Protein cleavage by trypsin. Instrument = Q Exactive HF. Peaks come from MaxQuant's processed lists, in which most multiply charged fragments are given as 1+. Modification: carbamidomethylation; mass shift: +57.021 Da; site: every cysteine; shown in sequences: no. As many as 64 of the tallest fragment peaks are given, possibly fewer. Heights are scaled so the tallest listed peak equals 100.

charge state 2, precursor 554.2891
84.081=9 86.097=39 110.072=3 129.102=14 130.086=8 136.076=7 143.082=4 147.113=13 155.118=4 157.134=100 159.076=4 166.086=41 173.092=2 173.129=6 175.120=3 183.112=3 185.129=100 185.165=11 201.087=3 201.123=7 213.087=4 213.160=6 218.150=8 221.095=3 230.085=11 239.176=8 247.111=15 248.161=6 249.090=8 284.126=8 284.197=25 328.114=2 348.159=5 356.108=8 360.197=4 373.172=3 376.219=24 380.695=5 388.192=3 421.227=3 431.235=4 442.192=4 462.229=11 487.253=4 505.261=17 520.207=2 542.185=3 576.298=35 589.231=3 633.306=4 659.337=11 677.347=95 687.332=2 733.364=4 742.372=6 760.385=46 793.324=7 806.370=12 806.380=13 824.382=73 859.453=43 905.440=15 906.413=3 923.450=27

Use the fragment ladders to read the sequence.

The precursor is at m/z 554.2891, its charge is 2+, and its neutral mass is 1106.564 Da.

y series | from C-terminus | start H2O + H+ (19.018):
y1 147.113: +128.095 = K
y2 218.150: +71.037 = A
y4 376.219: +158.069 = perhaps A + S, or G + T (order unknown)
y5 505.261: +129.042 = E
y6 576.298: +71.037 = A
y7 677.347: +101.049 = T
y8 824.382: +147.035 = M(+15.99)
y9 923.450: +99.068 = V
What remains between the final y ion and the whole peptide (MH+)? 184.12 = perhaps A + L/I (order unknown)

For the b series, read from the N-terminus and start from a proton (1.007):
b2 185.129: +184.122 = perhaps A + L/I (order unknown)
b3 284.197: +99.068 = V
b4 431.235: +147.038 = M(+15.99)

These steps get as far as <gap 184.122>VM(ox)TAE<gap 158.069>AK, leaving the gaps open.

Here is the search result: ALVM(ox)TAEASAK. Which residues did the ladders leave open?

184.122: AL, 184.121 by calculation
158.069: AS, 158.069 by calculation
Total: 1106.564 Da calculated, 1106.564 Da from the precursor.

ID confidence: almost certain
Ions assigned:
ion	m/z
y1	147.113
y2	218.150
y4	376.219
y5	505.261
y6	576.298
y7	677.347
y8	824.382
y9	923.450
y9(2+)	462.229
b2	185.129
b3	284.197
b4	431.235
y1-H2O	129.102
y1-NH3	130.086
y2-NH3	201.123
y5-H2O	487.253
y7-H2O	659.337
y8-CH4SO	760.385
y8-H2O	806.370
y9-CH4SO	859.453
y9-H2O	905.440
a2	157.134
int(AS)	159.076
int(TA)	173.092
int(LV-CO)	185.165
int(AE)	201.087
int(LV)	213.160
int(M(ox)T-CO)	221.095
int(VM(ox))	247.111
int(M(ox)T)	249.090
int(VM(ox)T)	348.159
int(LVM(ox))	360.197
int(TAEA)	373.172
Imm-K-NH3	84.081
Imm-L/I	86.097